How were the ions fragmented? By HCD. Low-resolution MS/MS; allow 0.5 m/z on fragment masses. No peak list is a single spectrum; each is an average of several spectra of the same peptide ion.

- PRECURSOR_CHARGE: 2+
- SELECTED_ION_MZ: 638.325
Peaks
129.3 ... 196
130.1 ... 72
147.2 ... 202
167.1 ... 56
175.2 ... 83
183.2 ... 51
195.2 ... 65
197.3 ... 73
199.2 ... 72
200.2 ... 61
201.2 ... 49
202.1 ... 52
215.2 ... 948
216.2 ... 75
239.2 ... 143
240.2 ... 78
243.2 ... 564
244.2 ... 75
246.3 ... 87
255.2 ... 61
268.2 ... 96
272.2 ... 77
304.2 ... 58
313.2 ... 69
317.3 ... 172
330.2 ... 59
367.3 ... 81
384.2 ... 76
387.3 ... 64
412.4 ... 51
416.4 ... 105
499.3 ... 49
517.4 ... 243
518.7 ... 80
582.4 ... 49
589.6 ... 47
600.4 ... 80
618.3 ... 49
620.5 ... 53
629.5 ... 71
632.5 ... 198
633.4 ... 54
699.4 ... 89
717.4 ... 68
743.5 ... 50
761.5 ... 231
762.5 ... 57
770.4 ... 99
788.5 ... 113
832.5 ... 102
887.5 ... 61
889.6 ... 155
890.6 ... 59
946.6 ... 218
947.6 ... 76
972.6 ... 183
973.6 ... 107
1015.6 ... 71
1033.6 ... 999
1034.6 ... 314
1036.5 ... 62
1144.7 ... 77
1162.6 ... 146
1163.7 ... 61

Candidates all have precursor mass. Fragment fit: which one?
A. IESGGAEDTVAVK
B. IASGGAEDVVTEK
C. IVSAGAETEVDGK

Answer A: IESGGAEDTVAVK. Matched b and y ion counts: 15 for A, 5 for B and 3 for C.

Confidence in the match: almost certain
Marked peaks: 1033.6 is y11+, 215.2 is a2+, 243.2 is b2+, 1034.6 is y11+ isotope, 517.4 is y5+, 761.5 is y7+, 946.6 is y10+, 147.2 is y1+, 632.5 is y6+, 317.3 is y3+, 889.6 is y9+, 1162.6 is y12+, 416.4 is y4+, 832.5 is y8+, 246.3 is y2+, 1144.7 is y12-H2O+, 947.6 is y10+ isotope, 1015.6 is y11-H2O+, 629.5 is p-H2O++, 313.2 is b3-NH3+, 387.3 is b4+, 1163.7 is y12+ isotope, 330.2 is b3+, 890.6 is y9+ isotope, 762.5 is y7+ isotope, 633.4 is y6+ isotope, 743.5 is y7-H2O+